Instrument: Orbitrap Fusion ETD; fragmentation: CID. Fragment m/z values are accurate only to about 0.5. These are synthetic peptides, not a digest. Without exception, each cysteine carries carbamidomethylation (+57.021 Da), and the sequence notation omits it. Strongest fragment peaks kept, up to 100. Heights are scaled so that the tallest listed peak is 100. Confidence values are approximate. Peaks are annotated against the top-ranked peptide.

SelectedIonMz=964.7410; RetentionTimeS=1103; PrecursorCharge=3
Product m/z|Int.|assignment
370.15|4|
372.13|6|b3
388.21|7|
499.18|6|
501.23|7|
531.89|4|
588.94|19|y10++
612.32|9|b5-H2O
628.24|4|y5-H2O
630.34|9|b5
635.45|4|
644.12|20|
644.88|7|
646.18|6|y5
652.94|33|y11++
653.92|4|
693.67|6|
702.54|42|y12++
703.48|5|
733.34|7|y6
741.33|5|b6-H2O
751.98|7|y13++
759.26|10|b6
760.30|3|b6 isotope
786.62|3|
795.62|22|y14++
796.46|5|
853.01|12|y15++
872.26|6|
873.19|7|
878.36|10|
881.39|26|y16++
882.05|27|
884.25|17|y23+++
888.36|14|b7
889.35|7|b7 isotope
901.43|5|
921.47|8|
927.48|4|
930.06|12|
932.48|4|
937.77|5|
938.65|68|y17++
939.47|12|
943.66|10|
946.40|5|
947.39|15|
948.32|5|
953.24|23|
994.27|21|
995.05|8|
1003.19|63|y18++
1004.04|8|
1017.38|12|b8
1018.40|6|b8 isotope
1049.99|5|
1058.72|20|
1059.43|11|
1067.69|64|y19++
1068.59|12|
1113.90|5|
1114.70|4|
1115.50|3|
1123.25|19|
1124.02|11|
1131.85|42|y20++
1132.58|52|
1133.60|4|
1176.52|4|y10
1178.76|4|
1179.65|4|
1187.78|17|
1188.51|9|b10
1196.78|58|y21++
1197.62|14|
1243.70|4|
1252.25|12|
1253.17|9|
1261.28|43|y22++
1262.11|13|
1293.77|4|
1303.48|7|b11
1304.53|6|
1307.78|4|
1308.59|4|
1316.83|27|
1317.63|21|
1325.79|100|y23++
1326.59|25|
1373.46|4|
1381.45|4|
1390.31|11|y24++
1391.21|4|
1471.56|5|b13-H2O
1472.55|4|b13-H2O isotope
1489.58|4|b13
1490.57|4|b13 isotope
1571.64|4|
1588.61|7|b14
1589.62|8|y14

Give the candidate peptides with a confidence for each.
* IEEEEEEENGDSVVQNNNTSQM[Oxidation]SHK - 0.99

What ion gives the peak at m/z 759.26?
The peak at m/z 759.26 is b6: the first 6 residues (IEEEEE), charge 1+.

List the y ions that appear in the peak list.
y5, y6, y10, y11, y12, y13, y14, y15, y16, y17, y18, y19, y20, y21, y22, y23 and y24.

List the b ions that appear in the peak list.
b3, b5, b6, b7, b8, b10, b11, b13 and b14.